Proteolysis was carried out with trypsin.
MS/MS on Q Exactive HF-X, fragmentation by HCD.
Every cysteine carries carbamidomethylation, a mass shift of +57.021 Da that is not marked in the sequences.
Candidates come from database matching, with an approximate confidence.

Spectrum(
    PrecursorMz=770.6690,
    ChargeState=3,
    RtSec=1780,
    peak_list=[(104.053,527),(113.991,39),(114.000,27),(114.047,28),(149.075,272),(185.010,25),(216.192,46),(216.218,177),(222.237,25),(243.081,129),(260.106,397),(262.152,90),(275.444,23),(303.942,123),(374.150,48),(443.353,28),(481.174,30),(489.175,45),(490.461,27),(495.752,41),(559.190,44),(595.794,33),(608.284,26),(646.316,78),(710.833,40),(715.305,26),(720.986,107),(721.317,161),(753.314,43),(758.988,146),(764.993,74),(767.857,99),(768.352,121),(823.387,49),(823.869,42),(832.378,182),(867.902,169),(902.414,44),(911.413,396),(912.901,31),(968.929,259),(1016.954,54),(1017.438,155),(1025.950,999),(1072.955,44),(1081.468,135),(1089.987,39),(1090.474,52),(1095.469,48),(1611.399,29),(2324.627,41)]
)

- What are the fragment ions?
  104.053 = immonium M, 243.081 = b(2)-NH3, 260.106 = b(2), 262.152 = y(2), 374.150 = b(3), 489.175 = b(4), 495.752 = y(8)^2, 595.794 = y(10)^2, 646.316 = y(11)^2, 710.833 = y(12)^2, 764.993 = precursor-NH3^3, 767.857 = y(13)^2, 768.352 = y(13)^2 isotope, 823.869 = y(14)-NH3^2, 832.378 = y(14)^2, 867.902 = y(15)^2, 902.414 = y(16)-H2O^2, 911.413 = y(16)^2, 968.929 = y(17)^2, 1016.954 = y(18)-H2O^2, 1017.438 = y(18)-NH3^2, 1025.950 = y(18)^2, 1081.468 = y(19)-NH3^2, 1089.987 = y(19)^2

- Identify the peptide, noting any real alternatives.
  MQNDSAENETAEGEEKRESR
Certainty: confident

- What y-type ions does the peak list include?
  y2, y8, y10, y11, y12, y13, y14, y15, y16, y17, y18 and y19.

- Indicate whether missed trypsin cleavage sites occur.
  After K16 and R17; 2 in total.

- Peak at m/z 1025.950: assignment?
  The ion at m/z 1025.950 is y(18)^2, corresponding to the last 18 residues (NDSAENETAEGEEKRESR), charge 2+.

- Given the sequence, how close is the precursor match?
  +1.1 ppm, based on a calculated m/z of 770.6681.